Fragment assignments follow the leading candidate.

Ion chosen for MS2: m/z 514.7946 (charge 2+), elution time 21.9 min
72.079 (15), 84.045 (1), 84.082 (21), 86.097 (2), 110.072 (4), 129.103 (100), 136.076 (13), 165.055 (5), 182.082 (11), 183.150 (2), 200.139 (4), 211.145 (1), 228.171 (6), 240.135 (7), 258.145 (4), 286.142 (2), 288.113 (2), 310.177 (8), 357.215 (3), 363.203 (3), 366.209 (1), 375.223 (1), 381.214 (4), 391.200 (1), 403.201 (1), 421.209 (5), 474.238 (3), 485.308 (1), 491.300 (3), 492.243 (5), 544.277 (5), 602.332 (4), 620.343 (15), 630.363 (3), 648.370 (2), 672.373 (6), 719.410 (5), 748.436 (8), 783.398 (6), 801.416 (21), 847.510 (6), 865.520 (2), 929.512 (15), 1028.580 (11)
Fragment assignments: 72.079 imm. V, 84.045 imm. E-H2O, 84.082 imm. K-NH3, 136.076 imm. Y, 182.082 y1, 211.145 b2-NH3, 228.171 b2, 310.177 y2, 357.215 b3, 363.203 y3-H2O, 381.214 y3, 403.201 internal-EKY-H2O, 421.209 internal-EKY, 485.308 b4, 491.300 internal-KYAK, 492.243 internal-EKYA, 544.277 y4, 630.363 b5-H2O, 648.370 b5, 672.373 y5, 719.410 b6, 783.398 y6-H2O, 801.416 y6, 847.510 b7, 929.512 y7, 1028.580 p
Match: VKEKYAKY
Confidence in the match: 99%
PTMs: none
Molecular formula: C49H77N11O13
Calculated mass: 1027.5702 Da
Matched intensity: 52%
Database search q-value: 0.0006
Source protein: Small ribosomal subunit protein uS7 (RPS5, P46782)
Position in protein: 41-48
Observed mass: 1027.575 Da
Stretches of unproven order: none

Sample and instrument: Species: Homo sapiens. The sample: extract: MHC class I immunoprecipitated peptides. Protease treatment was omitted before the peptides were measured. Data were collected on orbitrap.